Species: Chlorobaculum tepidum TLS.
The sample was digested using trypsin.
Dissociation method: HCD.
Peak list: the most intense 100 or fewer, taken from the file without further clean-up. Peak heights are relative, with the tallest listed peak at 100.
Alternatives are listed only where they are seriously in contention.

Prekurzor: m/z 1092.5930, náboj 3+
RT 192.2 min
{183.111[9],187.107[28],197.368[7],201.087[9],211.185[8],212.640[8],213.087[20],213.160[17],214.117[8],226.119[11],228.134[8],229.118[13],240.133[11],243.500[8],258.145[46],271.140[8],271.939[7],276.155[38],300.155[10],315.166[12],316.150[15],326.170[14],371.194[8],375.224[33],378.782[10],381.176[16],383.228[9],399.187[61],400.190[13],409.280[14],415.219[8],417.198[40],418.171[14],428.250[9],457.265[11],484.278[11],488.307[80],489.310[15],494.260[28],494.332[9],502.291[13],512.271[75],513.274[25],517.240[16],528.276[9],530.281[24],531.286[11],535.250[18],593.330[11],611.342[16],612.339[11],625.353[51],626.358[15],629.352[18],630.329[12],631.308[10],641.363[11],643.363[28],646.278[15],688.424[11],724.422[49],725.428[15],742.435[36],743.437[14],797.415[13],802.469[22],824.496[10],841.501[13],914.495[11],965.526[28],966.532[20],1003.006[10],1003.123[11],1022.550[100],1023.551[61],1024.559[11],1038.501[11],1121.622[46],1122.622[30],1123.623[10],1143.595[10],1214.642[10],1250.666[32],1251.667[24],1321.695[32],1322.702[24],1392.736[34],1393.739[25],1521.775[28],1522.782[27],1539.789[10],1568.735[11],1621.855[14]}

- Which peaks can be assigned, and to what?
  {"276.155": "y2", "375.224": "y3", "488.307": "y4", "688.424": "y6", "802.469": "y7", "965.526": "y8", "1022.550": "y9", "1121.622": "y10", "1250.666": "y11", "1321.695": "y12", "1392.736": "y13", "1521.775": "y14", "187.107": "b2", "316.150": "b3", "417.198": "b4", "530.281": "b5", "643.363": "b6", "742.435": "b7", "841.501": "b8", "258.145": "y2-H2O", "399.187": "b4-H2O", "512.271": "b5-H2O", "625.353": "b6-H2O", "724.422": "b7-H2O", "502.291": "a5", "201.087": "internal EA", "213.160": "internal LV", "214.117": "internal VGG", "228.134": "internal GGI", "229.118": "internal VE", "271.140": "internal VGGG", "300.155": "internal AVE", "315.166": "internal NTV", "371.194": "internal AVEA", "428.250": "internal NTVL", "457.265": "internal ETIL", "400.190": "b4-H2O isotope", "489.310": "y4 isotope", "513.274": "b5-H2O isotope", "531.286": "b5 isotope", "626.358": "b6-H2O isotope", "725.428": "b7-H2O isotope", "743.437": "b7 isotope", "966.532": "y8 isotope", "1023.551": "y9 isotope", "1024.559": "y9 2nd isotope", "1122.622": "y10 isotope", "1123.623": "y10 2nd isotope", "1251.667": "y11 isotope", "1322.702": "y12 isotope", "1393.739": "y13 isotope", "1522.782": "y14 isotope"}

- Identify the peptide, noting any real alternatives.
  {"SVETILVVGGGISGITTAVEAAEVGYNTVLVEK": "confident, 99%"}

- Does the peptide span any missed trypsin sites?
  No.